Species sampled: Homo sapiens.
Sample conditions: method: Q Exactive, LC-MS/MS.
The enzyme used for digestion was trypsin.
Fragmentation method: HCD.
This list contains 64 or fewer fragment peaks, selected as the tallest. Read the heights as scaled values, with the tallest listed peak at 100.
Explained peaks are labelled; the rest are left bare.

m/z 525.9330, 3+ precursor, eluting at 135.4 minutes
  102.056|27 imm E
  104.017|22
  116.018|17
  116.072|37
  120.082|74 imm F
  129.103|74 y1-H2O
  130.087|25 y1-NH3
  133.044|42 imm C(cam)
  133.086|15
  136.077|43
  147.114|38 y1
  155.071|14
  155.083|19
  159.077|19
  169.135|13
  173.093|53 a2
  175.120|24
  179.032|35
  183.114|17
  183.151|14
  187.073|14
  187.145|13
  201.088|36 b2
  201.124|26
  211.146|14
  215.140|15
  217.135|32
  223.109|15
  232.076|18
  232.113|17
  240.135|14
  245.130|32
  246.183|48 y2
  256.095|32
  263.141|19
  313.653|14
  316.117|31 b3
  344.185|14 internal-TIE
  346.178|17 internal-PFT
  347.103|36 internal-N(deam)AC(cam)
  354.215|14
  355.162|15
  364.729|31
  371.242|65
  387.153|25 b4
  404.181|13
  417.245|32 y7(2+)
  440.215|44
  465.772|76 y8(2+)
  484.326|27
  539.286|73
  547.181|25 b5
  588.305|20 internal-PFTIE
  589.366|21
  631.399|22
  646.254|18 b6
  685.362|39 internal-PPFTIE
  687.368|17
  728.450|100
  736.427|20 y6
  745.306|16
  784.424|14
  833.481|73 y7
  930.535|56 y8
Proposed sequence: AEN(deam)AC(cam)VPPFTIEVK
Estimated probability: 99%
Not ruled out: none in contention
Elemental formula: C70H110N16O23S; Monoisotopic mass: 1574.7650 Da; Explained intensity: 46%; From protein: Glycine amidinotransferase, mitochondrial (GATM, P50440)